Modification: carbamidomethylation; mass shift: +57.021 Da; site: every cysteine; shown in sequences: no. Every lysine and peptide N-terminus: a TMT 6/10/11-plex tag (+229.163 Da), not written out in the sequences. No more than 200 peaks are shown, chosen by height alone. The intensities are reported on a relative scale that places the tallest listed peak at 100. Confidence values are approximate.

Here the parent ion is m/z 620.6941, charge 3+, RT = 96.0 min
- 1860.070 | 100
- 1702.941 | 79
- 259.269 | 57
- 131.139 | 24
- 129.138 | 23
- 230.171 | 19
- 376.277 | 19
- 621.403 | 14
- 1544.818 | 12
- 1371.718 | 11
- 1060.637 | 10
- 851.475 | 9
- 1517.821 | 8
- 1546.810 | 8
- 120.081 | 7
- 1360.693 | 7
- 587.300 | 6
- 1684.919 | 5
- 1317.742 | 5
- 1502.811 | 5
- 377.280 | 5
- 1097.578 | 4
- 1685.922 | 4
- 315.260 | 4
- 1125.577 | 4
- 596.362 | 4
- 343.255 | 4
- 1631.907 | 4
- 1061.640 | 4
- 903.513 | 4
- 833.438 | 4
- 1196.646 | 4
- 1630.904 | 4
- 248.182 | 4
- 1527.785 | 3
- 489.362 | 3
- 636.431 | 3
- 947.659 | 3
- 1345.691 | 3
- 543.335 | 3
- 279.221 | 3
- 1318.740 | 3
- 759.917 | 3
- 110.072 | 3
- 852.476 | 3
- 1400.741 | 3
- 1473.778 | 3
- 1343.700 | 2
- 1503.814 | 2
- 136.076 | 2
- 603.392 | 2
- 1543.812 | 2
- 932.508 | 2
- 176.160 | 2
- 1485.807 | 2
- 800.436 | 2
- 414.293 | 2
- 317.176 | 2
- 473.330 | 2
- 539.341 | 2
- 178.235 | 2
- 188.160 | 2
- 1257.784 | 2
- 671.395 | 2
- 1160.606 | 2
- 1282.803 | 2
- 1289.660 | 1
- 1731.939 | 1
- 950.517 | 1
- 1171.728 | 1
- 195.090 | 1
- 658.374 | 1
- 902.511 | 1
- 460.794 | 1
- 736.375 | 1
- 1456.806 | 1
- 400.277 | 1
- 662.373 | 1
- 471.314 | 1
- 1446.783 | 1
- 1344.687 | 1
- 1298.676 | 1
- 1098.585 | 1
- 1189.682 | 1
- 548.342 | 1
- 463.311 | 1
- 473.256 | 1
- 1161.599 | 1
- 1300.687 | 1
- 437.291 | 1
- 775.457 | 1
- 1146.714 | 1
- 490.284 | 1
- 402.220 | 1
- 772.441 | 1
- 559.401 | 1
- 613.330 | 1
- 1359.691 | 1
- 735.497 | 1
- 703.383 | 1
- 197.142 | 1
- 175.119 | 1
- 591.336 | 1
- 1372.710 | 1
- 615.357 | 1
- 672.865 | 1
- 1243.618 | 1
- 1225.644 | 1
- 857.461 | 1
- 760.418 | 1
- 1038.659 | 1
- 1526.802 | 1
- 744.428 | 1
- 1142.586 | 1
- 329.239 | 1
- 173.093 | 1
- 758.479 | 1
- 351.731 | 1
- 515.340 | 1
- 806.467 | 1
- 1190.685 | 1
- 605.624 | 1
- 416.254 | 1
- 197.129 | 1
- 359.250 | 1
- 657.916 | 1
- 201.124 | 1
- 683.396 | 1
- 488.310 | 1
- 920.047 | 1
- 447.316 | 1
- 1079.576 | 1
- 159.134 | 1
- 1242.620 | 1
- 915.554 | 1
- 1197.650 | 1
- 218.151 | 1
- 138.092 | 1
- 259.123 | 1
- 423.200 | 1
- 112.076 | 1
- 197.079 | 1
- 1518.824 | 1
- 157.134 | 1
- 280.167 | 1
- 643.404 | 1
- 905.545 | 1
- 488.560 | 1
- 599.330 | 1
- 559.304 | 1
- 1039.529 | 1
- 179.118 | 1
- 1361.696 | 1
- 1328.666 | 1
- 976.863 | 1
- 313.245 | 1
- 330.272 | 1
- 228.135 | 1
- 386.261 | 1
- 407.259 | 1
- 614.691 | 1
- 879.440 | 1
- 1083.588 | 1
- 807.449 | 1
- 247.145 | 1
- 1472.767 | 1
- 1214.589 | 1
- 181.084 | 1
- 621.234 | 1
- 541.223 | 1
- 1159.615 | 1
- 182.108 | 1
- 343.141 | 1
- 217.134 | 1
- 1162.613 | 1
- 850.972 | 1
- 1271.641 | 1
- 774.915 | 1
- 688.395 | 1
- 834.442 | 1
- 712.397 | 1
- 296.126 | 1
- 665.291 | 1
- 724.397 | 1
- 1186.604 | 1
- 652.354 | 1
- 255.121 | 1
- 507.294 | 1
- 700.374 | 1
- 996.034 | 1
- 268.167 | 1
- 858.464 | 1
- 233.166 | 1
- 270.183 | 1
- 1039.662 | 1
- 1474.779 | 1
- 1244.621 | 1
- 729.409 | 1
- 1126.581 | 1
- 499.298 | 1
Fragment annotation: none made
Proposed peptides: none found
Observed mass: 1859.060 Da

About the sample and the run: Sample species: Bacillus subtilis PY79. Digestion enzyme: trypsin. Note that the instrument was Orbitrap Fusion.